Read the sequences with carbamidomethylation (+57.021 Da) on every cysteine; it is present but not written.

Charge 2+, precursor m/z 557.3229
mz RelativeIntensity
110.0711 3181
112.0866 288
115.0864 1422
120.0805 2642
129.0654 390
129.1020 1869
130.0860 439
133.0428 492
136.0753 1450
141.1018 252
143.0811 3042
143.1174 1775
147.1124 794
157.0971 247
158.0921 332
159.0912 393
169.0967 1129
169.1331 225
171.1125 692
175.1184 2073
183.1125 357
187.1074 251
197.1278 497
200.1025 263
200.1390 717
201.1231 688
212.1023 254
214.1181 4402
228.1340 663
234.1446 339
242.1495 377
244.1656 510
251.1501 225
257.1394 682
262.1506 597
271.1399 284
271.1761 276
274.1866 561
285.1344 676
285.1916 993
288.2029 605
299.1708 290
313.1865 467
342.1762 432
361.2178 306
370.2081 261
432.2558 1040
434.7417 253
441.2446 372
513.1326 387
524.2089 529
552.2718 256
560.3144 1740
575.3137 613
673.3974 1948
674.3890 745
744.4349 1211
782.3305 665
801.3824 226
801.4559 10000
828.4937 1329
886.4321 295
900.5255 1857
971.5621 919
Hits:
1. AAAVGALQAVSR, very high, 99%
Chemical formula: C47H84N16O15 | Calculated mass: 1112.6302 Da | Precursor mass error: +0.9 ppm | Intensity explained: 65% | Bonds covered: 10 of 11
Explained peaks: 112.0866 = imm(R-NH3) | 115.0864 = a(2) | 129.0654 = internal GA | 129.1020 = internal VG-CO | 143.0811 = b(2) | 143.1174 = internal AV-CO | 157.0971 = internal VG | 158.0921 = y(1)-NH3 | 169.0967 = internal VS-H2O | 171.1125 = internal AV | 175.1184 = y(1) | 187.1074 = internal VS | 200.1025 = internal QA | 214.1181 = b(3) | 228.1340 = internal AVG | 242.1495 = internal LQ | 262.1506 = y(2) | 285.1916 = a(4) | 299.1708 = internal QAV | 313.1865 = b(4) | 361.2178 = y(3) | 370.2081 = b(5) | 432.2558 = y(4) | 441.2446 = b(6) | 560.3144 = y(5) | 673.3974 = y(6) | 744.4349 = y(7) | 801.4559 = y(8) | 900.5255 = y(9) | 971.5621 = y(10)

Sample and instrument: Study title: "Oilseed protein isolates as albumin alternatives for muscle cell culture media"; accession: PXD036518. The digestion used trypsin. Acquisition: HCD on Orbitrap Exploris 480.